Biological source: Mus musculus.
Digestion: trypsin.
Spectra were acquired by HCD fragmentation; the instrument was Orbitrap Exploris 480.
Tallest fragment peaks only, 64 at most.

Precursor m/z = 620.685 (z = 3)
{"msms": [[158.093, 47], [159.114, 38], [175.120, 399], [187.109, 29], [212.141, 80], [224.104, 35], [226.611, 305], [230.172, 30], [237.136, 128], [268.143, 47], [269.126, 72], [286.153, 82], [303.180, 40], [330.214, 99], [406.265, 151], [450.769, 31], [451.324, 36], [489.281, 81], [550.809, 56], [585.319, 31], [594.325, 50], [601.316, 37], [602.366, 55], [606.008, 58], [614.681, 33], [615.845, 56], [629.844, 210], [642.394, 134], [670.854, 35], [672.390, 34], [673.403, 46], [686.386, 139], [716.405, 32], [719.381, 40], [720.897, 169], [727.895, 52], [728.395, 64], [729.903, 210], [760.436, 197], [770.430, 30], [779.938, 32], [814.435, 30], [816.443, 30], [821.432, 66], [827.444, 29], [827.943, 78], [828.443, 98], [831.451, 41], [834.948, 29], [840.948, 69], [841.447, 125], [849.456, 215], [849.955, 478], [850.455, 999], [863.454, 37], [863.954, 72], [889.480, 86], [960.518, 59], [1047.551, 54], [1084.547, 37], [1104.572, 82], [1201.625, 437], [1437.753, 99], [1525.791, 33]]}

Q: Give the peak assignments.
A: {"175.120": "y1", "303.180": "y2", "489.281": "y4", "602.366": "y5", "673.403": "y6", "760.436": "y7", "889.480": "y8", "960.518": "y9", "1047.551": "y10", "1104.572": "y11", "1201.625": "y12", "601.316": "y12++", "727.895": "y14++", "406.265": "b1", "330.214": "b3++", "450.769": "b6++", "550.809": "b8++", "594.325": "b9++", "629.844": "b10++", "686.386": "b11++", "729.903": "b12++", "158.093": "y1-NH3", "286.153": "y2-NH3", "670.854": "y13-NH3++", "1437.753": "y14-NH3", "719.381": "y14-NH3++", "642.394": "b3-NH3", "585.319": "b9-H2O++", "720.897": "b12-H2O++", "770.430": "b13-H2O++", "834.948": "b14-NH3++", "614.681": "prec-H2O+++", "159.114": "internal SV-CO", "187.109": "internal SV", "728.395": "y14++ isotope"}

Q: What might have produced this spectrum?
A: (tmtpro)-TPRPGSAESALSVQR
Conf.: 99%

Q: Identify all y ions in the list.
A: y1, y2, y4, y5, y6, y7, y8, y9, y10, y11, y12 and y14.

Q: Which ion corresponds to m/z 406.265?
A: m/z 406.265 is b1: the first residue (T), charge 1+.